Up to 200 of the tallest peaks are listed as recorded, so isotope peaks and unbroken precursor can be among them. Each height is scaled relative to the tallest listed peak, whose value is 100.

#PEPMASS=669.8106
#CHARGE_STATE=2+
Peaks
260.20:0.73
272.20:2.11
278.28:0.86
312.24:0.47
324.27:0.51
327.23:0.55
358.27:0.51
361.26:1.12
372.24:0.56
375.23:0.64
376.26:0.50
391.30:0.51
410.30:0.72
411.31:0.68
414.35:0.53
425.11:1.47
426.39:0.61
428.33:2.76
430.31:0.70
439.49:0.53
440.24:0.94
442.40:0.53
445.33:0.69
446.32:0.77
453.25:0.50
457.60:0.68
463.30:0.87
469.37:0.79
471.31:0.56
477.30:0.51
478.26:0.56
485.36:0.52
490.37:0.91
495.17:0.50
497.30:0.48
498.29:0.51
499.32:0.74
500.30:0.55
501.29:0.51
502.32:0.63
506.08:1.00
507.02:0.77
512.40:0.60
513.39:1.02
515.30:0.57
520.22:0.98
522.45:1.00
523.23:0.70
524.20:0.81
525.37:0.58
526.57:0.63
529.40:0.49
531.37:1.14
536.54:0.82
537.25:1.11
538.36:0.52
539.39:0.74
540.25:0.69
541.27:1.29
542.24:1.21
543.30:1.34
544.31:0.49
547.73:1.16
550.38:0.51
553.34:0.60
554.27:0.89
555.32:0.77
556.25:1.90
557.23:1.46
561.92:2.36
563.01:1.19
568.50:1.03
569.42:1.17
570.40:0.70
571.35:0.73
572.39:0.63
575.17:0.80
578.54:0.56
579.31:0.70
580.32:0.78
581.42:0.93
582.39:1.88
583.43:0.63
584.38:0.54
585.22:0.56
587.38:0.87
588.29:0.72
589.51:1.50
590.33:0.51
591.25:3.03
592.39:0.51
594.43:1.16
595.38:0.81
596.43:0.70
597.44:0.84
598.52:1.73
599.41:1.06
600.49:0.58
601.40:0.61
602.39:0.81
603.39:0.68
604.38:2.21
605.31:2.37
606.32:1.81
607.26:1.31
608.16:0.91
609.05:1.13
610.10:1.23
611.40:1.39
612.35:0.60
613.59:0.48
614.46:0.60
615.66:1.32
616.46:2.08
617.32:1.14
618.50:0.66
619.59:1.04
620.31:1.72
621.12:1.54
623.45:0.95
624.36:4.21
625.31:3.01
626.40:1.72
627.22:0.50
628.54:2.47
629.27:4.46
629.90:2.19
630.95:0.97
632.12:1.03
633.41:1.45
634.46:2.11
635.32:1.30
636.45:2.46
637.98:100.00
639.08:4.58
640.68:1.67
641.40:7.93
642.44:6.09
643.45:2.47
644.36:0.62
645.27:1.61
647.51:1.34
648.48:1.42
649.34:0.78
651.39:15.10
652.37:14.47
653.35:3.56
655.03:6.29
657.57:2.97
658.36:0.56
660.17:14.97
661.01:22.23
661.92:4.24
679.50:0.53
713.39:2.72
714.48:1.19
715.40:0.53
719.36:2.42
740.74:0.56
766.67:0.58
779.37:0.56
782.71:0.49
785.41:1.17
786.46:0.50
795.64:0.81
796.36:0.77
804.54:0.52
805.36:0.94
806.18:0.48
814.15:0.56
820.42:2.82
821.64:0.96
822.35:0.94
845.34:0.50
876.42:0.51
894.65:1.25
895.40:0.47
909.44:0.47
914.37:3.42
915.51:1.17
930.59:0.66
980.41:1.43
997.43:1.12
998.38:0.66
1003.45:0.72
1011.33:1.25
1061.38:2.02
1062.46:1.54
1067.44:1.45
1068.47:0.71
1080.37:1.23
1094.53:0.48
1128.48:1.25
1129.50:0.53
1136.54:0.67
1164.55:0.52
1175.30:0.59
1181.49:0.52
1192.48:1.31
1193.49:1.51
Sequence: RDGTLQNEM(ox)MK
Chance of being right: 85%
Modifications: oxidation on M9 | Formula: C52H91N17O20S2 | Precursor error: -0.1 ppm | Matched intensity: 12% | Source protein: Alpha-actinin, sarcomeric (CGI_10003110, K1RH58) | Protein positions: 602-612 | Organism: Magallana gigas
Fragment matches: 661.01 is precursor-H2O(2+); 651.39 is y5-NH3; 914.37 is b8; 272.20 is b2; 1061.38 is b9; 1062.46 is b9+i; 915.51 is b8+i

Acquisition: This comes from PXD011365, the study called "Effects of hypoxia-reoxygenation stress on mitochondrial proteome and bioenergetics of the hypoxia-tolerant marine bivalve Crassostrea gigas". Origin (species): Magallana gigas. Sample conditions: material: gill mitochondria; extract: phosphoprotein-enriched mitochondrial proteins. Proteins were digested with trypsin. The fragment scans are low resolution (about ±0.5 m/z).